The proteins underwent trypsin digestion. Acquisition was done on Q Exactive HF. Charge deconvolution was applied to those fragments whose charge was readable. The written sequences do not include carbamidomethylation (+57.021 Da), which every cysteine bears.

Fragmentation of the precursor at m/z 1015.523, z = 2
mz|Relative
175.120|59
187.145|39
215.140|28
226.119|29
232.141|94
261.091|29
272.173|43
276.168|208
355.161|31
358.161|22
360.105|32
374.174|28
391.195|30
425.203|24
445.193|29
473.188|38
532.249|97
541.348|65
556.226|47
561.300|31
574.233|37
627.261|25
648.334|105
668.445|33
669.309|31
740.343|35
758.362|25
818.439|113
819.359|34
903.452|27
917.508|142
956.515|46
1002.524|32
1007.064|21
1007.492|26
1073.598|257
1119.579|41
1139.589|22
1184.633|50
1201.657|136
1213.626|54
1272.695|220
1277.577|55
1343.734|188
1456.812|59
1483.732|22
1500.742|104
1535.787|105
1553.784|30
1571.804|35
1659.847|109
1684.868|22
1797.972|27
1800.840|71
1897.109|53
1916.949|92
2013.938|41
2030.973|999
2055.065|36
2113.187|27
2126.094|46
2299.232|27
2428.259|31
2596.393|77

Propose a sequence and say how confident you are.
{"TLDDELAAQGVVGISGIDTR": "confident"}

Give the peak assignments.
175.120 is y1, 276.168 is y2, 391.195 is y3, 561.300 is y5, 648.334 is y6, 818.439 is y8, 917.508 is y9, 1073.598 is y11, 1201.657 is y12, 1272.695 is y13, 1343.734 is y14, 1456.812 is y15, 215.140 is b2, 445.193 is b4, 574.233 is b5, 758.362 is b7, 1184.633 is y12-NH3, 556.226 is b5-H2O, 669.309 is b6-H2O, 740.343 is b7-H2O, 187.145 is a2, 358.161 is internal DEL, 360.105 is internal DDE, 473.188 is internal LDDE

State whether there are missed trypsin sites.
No, none.

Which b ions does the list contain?
b2, b4, b5 and b7.

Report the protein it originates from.
Carbamoyl phosphate synthase small chain (carA3, A0ABY3ZBT9), residues 110 to 129.

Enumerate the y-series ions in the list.
y1, y2, y3, y5, y6, y8, y9, y11, y12, y13, y14 and y15.